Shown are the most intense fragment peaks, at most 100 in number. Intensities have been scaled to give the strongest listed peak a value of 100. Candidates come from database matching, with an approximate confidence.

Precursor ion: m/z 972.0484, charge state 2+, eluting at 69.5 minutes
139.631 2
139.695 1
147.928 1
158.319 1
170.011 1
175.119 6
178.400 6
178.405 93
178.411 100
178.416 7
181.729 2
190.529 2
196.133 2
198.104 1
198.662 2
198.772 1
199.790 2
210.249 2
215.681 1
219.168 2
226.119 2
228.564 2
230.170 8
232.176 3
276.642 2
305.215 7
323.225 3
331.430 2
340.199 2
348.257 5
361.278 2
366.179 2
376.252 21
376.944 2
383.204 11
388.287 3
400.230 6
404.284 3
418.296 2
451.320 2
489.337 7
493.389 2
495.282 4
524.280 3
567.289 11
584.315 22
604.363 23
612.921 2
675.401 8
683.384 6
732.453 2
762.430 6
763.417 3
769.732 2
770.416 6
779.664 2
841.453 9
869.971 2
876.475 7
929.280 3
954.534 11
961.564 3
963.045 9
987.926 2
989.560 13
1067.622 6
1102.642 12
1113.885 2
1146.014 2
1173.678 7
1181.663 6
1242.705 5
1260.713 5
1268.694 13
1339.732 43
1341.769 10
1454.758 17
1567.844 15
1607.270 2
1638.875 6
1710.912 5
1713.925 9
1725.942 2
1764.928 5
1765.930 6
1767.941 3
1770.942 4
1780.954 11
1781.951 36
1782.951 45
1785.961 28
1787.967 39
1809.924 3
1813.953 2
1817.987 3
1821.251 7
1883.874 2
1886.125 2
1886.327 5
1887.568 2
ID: [+304.2071]-ALDASNLLASVPSPQR 99%
Modified residues: a TMTpro tag on the N-terminus; Monoisotopic mass: 1942.0808 Da; Explained intensity: 39%; Cleavages seen: 13 of 15
Peak assignments:
y1: 175.119
intact tag: 305.215
a1: 348.257
b1: 376.252
y3-NH3: 383.204
y3: 400.230
b2: 489.337
y5-NH3: 567.289
y5: 584.315
b3: 604.363
b4: 675.401
y6: 683.384
b5: 762.430
y7: 770.416
y8: 841.453
b6: 876.475
y9: 954.534
a7: 961.564
precursor-H2O++: 963.045
b7: 989.560
y10: 1067.622
b8: 1102.642
b9: 1173.678
y11: 1181.663
b10-H2O: 1242.705
b10: 1260.713
y12: 1268.694
y13: 1339.732
b11-H2O: 1341.769
y14: 1454.758
y15: 1567.844

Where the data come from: Species sampled: Homo sapiens. Digestion was done with trypsin. Instrument: Orbitrap Fusion Lumos; fragmentation: HCD.